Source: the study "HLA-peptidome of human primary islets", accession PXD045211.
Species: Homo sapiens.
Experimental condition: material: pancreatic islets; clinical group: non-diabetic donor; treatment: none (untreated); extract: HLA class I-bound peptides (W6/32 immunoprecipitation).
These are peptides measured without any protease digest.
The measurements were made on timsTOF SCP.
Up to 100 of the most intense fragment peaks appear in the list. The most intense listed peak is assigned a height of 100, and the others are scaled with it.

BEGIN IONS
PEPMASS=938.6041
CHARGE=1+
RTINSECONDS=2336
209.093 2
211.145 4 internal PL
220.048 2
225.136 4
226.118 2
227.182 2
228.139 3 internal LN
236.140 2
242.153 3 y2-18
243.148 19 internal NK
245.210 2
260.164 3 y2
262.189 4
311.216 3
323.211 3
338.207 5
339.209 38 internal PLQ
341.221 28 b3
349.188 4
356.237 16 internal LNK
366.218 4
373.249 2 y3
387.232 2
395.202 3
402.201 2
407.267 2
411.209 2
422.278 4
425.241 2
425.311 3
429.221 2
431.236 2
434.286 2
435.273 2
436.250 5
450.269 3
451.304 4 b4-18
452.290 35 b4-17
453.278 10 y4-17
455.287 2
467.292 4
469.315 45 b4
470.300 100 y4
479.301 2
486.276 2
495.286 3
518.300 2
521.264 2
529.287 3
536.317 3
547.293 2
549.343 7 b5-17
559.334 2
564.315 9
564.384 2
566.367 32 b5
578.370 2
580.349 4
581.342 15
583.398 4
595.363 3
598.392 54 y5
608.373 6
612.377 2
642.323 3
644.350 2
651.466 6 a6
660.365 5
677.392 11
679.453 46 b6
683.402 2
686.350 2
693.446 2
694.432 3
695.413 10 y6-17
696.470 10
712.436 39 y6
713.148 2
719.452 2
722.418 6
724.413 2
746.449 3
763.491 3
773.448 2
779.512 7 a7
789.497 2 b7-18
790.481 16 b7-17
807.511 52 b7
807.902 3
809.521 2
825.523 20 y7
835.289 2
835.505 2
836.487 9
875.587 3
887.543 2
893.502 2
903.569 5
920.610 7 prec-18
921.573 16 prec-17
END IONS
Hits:
- ILNKPLQL (prob. 0.99)
Monoisotopic mass: 937.5961 Da; Precursor error: +0.8 ppm; Share of listed intensity explained: 72%; Bond coverage: 7 of 7; Residues the ladder does not order: none